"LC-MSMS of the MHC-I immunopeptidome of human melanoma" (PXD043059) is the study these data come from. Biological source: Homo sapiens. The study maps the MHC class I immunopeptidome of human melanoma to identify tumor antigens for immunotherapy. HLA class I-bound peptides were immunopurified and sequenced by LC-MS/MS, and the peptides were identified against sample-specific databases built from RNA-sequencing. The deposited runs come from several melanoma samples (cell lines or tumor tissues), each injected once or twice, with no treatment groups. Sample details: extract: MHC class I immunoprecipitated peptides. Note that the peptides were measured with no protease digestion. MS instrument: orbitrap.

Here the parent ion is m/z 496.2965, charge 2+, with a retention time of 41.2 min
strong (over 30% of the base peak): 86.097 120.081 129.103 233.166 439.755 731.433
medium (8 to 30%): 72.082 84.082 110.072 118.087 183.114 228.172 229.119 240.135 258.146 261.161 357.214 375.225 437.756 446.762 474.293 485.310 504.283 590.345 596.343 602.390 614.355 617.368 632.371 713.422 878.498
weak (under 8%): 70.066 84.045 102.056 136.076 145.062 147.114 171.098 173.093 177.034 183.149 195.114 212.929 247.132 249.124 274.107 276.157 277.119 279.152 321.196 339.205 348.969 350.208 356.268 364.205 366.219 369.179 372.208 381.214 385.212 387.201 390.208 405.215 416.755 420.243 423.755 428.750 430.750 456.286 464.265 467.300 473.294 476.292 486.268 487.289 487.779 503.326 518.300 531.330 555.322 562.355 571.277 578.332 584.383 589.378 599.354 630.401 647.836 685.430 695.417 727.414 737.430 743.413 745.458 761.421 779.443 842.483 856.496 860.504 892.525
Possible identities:
1) LFEKVKEV (prob. 0.99)
Chemical formula: C47H78N10O13; Theoretical neutral mass: 990.5750 Da; Error: +3.5 ppm; Bonds covered: 7 of 7; Source protein: Fatty acyl-CoA reductase 2 (FAR2, Q96K12); Taxon: Homo sapiens; Measured neutral mass: 990.578 Da; Order taken from the database: none
Interpreted peaks: {"233.166": "a2+", "86.097": "imm(L/I)", "120.081": "imm(F)", "439.755": "y7++", "731.433": "y6+", "261.161": "b2+", "357.214": "y3-H2O+", "375.225": "y3+", "229.119": "y2-H2O+", "72.082": "imm(V)", "602.390": "y5+", "240.135": "internal EK-H2O", "84.082": "imm(K-NH3)", "504.283": "internal FEKV", "474.293": "y4+", "617.368": "b5+", "228.172": "internal KV", "485.310": "internal EKVK", "437.756": "b7++", "713.422": "y6-H2O+", "118.087": "y1+", "258.146": "internal EK", "878.498": "y7+", "277.119": "internal FE", "390.208": "b3+", "249.124": "internal FE-CO", "405.215": "internal FEK", "518.300": "b4+", "102.056": "imm(E)", "356.268": "internal KVK", "428.750": "b7-H2O++", "599.354": "b5-H2O+", "487.289": "parent-H2O++", "366.219": "y6++", "247.132": "y2+", "584.383": "y5-H2O+", "84.045": "imm(E-H2O)", "430.750": "y7-H2O++", "745.458": "b6+", "487.779": "parent-NH3++", "456.286": "y4-H2O+", "856.496": "b7-H2O+", "387.201": "internal FEK-H2O"}